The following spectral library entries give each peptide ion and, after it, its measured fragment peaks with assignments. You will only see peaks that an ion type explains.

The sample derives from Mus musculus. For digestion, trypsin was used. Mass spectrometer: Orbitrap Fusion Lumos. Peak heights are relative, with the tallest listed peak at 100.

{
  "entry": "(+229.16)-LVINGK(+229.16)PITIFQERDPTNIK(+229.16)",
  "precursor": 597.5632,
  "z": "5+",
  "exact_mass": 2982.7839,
  "mass": [120.080,187.144,215.138,230.170,233.164,261.159,294.181,312.192,343.254,376.275,415.286,442.322,489.359,529.328,533.854,536.818,542.367,555.406,586.376,601.340,603.402,647.436,656.857,665.369,688.953,689.450,697.960,729.898,730.392,738.904,754.502,786.938,794.470,795.444,801.503,832.483,845.968],
  "int": [34.9,6.2,7.6,53.5,12.1,7.4,16.2,12.3,18.9,100.0,8.1,40.7,18.9,7.9,14.3,6.7,88.1,18.9,9.8,19.0,16.5,16.3,15.2,35.7,23.1,30.4,16.1,7.3,13.3,70.9,8.4,6.2,7.1,14.7,10.5,8.6,16.5],
  "assignment": ["immonium F","internal-IT-CO","internal-IT","cleaved tag","internal-IF-CO","internal-IF","internal-PIT-H2O","internal-PIT","b1","y1","internal-GK(+229.16)","b2","y2","internal-NGK(+229.16)","b6-NH3(2+)","y7(2+)","b6(2+)","b3","y3-NH3","y8(2+)","y3","b8(2+)","y9-NH3(2+)","y9(2+)","b9-H2O(2+)","b9-NH3(2+)","b9(2+)","y10-H2O(2+)","y10-NH3(2+)","y10(2+)","b10(2+)","y11-NH3(2+)","b17(3+)","y11(2+)","y5","b18(3+)","y12(2+)"]
}
Confidence: very strong

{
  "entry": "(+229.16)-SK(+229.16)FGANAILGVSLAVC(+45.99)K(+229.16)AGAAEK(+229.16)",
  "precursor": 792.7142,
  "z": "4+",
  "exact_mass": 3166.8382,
  "mass": [102.055,120.080,230.170,376.275,439.778,475.296,505.317,532.318,532.819,558.347,567.837,624.379,641.355,680.920,681.422,690.891,691.393,704.414,709.431,709.933,726.408,726.910,758.966,775.452,782.952,783.452,802.482,802.982,826.465,876.000,904.511,905.012,961.053,1134.669,1281.710],
  "int": [9.9,17.6,89.3,65.8,11.2,12.3,11.3,36.1,41.9,17.8,100.0,81.3,14.8,37.8,48.7,12.1,18.6,23.1,34.8,39.8,22.2,27.1,15.1,29.0,10.8,18.8,13.0,13.9,26.9,9.8,44.4,71.3,23.8,9.8,10.2],
  "assignment": ["immonium E","immonium F","cleaved tag","y1","b4(2+)","b5(2+)","y2","b6(2+)","b6(2+)+i","y3-H2O","b7(2+)","b8(2+)","y8(2+)","b9(2+)","b9(2+)+i","y9(2+)","y9(2+)+i","y5","b10(2+)","b10(2+)+i","y10(2+)","y10(2+)+i","b11(2+)","y6","y11(2+)","y11(2+)+i","b12(2+)","b12(2+)+i","y12(2+)","y13(2+)","y14(2+)","y14(2+)+i","y15(2+)","b7","y8"]
}
Confidence: very strong

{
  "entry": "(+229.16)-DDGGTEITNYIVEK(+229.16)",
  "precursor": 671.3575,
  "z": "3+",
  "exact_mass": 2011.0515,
  "mass": [102.055,136.075,197.128,198.087,215.139,216.098,230.170,249.159,250.118,277.154,278.113,345.197,376.275,379.161,460.224,487.307,505.318,517.245,574.267,586.376,604.386,647.320,657.304,675.314,717.470,776.362,786.346,804.357,880.534,889.445,899.430,917.440,994.576,1000.478,1018.488,1095.622,1096.626,1104.535,1114.520,1132.531,1267.598,1295.593],
  "int": [4.0,27.7,5.2,2.1,3.1,9.0,13.3,4.5,6.8,2.1,2.8,2.9,36.5,5.0,8.5,5.8,60.6,2.7,7.3,2.4,100.0,3.1,9.9,18.5,37.1,8.6,6.1,93.8,8.3,4.3,1.9,27.3,5.7,12.3,11.2,2.1,2.2,2.3,4.0,27.7,2.5,6.8],
  "assignment": ["immonium E","immonium Y","internal-IT-H2O","internal-TN-H2O","internal-IT","internal-TN","cleaved tag","internal-YI-CO","internal-NY-CO","internal-YI","internal-NY","b1","y1","internal-TNY","b2","y2-H2O","y2","b3","b4","y3-H2O","y3","a5","b5-H2O","b5","y4","a6","b6-H2O","b6","y5","a7","b7-H2O","b7","y6","b8-H2O","b8","y7","y7+i","a9","b9-H2O","b9","a10","b10"]
}
Confidence: very strong